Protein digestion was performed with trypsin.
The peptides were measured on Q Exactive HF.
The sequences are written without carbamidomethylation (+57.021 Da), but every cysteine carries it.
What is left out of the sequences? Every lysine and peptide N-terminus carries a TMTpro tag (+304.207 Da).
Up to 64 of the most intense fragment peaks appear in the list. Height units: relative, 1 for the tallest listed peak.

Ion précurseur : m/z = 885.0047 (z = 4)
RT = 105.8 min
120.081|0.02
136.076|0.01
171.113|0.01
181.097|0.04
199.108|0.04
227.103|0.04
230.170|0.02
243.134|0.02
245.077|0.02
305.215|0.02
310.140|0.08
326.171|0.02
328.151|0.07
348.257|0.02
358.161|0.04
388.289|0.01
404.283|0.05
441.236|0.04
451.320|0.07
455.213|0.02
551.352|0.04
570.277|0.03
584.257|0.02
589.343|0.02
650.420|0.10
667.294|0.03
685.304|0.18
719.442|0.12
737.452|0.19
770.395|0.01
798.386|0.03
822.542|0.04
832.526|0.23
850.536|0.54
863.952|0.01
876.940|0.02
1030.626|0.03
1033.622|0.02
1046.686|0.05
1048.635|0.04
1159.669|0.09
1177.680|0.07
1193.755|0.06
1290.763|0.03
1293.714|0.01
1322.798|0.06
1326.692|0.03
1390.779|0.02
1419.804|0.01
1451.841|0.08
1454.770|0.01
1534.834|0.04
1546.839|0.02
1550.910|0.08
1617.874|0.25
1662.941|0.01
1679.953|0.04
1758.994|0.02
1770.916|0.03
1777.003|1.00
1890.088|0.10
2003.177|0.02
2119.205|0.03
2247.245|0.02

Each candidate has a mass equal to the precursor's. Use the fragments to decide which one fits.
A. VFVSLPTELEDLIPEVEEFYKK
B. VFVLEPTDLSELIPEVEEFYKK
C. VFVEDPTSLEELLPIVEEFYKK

Chosen: A (VFVSLPTELEDLIPEVEEFYKK). Count of matched b and y ions: 21 for A, 14 for B and 9 for C.

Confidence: confident
Assignments: 1777.003 is y9, 850.536 is b5, 832.526 is b5-H2O, 737.452 is b4, 685.304 is PTELED internal, 719.442 is b4-H2O, 1890.088 is y10, 650.420 is b3, 1159.669 is b8-H2O, 1550.910 is y7, 310.140 is PTE-H2O internal, 1451.841 is y6, 1177.680 is b8, 451.320 is y1, 328.151 is PTE internal, 1193.755 is y4, 1322.798 is y5, 404.283 is b1, 1046.686 is y3, 358.161 is LED internal, 551.352 is b2, 181.097 is PT-H2O internal, 227.103 is PE internal, 1048.635 is b7, 1679.953 is y8, 1534.834 is b11, 822.542 is a5, 441.236 is LPTE internal, 199.108 is PT internal, 570.277 is PTELE internal, 1030.626 is b7-H2O, 1290.763 is b9, 1758.994 is y9-H2O, 326.171 is PEV internal, 120.081 is imm(F), 305.215 is cleaved tag, 2247.245 is y13, 2003.177 is y11, 243.134 is EL internal, 584.257 is PEVEE internal, 245.077 is ED internal, 455.213 is PEVE internal, 1419.804 is b10, 171.113 is PT-CO internal, 136.076 is imm(Y)